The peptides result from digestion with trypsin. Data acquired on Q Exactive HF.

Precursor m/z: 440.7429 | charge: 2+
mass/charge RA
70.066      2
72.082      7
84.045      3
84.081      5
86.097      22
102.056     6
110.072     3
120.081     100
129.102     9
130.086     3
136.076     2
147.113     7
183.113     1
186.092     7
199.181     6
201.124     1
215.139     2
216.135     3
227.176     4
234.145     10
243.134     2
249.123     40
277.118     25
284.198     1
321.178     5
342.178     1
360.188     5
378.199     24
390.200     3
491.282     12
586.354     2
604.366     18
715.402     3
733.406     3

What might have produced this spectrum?
  FELIGSSK | 0.99

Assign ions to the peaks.
120.081 F immonium
249.123 a2
277.118 b2
378.199 y4
86.097 L/I immonium
604.366 y6
491.282 y5
234.145 y2
129.102 y1-H2O
147.113 y1
102.056 E immonium
199.181 internal-LI-CO
321.178 y3
360.188 y4-H2O
84.081 K-NH3 immonium
227.176 internal-LI
733.406 y7
130.086 y1-NH3
216.135 y2-H2O
84.045 E-H2O immonium
715.402 y7-H2O
390.200 b3
243.134 internal-EL
215.139 internal-EL-CO
586.354 y6-H2O
284.198 internal-LIG